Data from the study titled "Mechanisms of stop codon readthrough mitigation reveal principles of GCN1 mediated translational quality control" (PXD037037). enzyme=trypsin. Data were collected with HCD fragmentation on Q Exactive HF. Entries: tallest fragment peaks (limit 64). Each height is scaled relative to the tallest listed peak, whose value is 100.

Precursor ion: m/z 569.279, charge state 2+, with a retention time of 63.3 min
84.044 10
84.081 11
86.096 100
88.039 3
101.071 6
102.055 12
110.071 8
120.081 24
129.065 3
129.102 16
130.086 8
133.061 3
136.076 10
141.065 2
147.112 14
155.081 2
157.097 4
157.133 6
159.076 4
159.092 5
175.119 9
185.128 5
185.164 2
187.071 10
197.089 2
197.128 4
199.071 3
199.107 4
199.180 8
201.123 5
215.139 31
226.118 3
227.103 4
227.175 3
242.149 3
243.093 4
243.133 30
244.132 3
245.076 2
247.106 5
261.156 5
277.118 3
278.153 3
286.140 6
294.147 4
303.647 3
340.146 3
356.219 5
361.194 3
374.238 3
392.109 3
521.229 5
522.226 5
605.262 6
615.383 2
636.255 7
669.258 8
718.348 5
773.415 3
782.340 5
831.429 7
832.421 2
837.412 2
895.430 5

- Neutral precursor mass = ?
  Neutral mass: 1136.543 Da; formula: (m/z − 1.00728) × 2.

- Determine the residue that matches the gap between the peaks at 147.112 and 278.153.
  The peaks are 131.041 apart, matching methionine (M) with residue mass 131.040.

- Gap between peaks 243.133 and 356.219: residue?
  Here the gap is 113.086, a match for leucine or isoleucine (L/I) with its residue mass of 113.084.

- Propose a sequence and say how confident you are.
  LELIM[Oxidation]DEMK (95%)

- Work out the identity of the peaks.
  imm. L/I (86.096) | a2 (215.139) | b2 (243.133) | y1-18 (129.102) | y1 (147.112) | imm. E (102.055) | imm. K-17 (84.081) | imm. E-18 (84.044) | internal LI-28 (199.180) | y1-17 (130.086) | y5 (669.258) | y7-64 (831.429) | y5-64 (605.262) | y7 (895.430) | y6-64 (718.348) | b3 (356.219) | y6 (782.340) | y4 (522.226) | y2 (278.153) | internal M[Oxidation]DE (392.109) | internal LI (227.175) | imm. D (88.039) | internal DE (245.076)

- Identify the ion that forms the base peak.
  m/z 86.096 represents imm. L/I, namely the immonium ion of leucine or isoleucine.

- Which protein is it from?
  Pumilio homolog 3 (PUM3, Q15397, Homo sapiens), residues 302 to 310.